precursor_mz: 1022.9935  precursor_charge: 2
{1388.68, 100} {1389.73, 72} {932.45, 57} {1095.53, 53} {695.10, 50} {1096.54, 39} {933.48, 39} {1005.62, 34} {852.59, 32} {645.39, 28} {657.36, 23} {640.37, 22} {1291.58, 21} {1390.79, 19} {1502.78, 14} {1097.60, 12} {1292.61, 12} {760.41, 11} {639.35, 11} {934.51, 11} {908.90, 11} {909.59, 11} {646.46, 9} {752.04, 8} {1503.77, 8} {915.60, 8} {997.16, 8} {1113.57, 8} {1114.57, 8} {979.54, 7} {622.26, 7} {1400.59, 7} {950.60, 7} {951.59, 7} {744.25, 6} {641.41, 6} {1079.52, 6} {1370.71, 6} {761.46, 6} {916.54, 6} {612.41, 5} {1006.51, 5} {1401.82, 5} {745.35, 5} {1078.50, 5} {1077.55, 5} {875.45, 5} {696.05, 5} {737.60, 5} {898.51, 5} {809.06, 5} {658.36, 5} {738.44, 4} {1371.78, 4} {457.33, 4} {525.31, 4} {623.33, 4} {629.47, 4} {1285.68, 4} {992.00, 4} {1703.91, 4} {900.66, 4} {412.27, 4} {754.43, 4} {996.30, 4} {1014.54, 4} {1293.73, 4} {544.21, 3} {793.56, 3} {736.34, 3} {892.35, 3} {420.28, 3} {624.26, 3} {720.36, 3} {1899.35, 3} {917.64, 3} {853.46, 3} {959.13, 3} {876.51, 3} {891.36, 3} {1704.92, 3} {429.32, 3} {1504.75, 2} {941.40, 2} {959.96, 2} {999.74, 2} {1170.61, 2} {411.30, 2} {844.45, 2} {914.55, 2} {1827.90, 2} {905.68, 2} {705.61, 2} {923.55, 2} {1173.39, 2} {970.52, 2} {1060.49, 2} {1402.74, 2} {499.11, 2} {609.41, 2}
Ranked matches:
* EVISNNPPVYGDDPQTTAK, probability 0.99
Modifications: none
Elemental formula: C88H137N23O33
Monoisotopic mass: 2043.9749 Da
Share of listed intensity explained: 70%
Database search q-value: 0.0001
Organism: Magallana gigas
Observed mass: 2043.972 Da
Assignments: 420.28 y_4, 645.39 y_6 +PQ, 760.41 y_7 +D, 875.45 y_8 +D, 932.45 y_9 +G, 1095.53 y_10 +Y, 1291.58 y_12 +PV, 1388.68 y_13 +P, 695.10 y_13++, 1502.78 y_14 +N, 752.04 y_14++, 1703.91 y_16 +SN, 852.59 y_16++, 908.90 y_17++ +I, 429.32 b_4, 657.36 b_6 +NN, 754.43 b_7 +P, 950.60 b_9 +PV, 1113.57 b_10 +Y, 1170.61 b_11 +G, 1285.68 b_12 +D, 1400.59 b_13 +D, 1827.90 b_17, 1077.55 y_10-H2O, 1078.50 y_10-NH3, 1370.71 y_13-H2O, 411.30 b_4-H2O, 525.31 b_5-H2O, 639.35 b_6-H2O, 640.37 b_6-NH3, 736.34 b_7-H2O, 641.41 b_6-NH3 M+1, 658.36 b_6 M+1, 761.46 y_7 M+1, 876.51 y_8 M+1, 933.48 y_9 M+1, 1096.54 y_10 M+1, 1292.61 y_12 M+1, 1371.78 y_13-H2O M+1, 1389.73 y_13 M+1, 1503.77 y_14 M+1, 1704.92 y_16 M+1

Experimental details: Sample: Magallana gigas. Sample conditions: material: gill mitochondria; extract: phosphoprotein-enriched mitochondrial proteins. Cleavage enzyme: trypsin. MS2 resolution: low (0.5 m/z tolerance).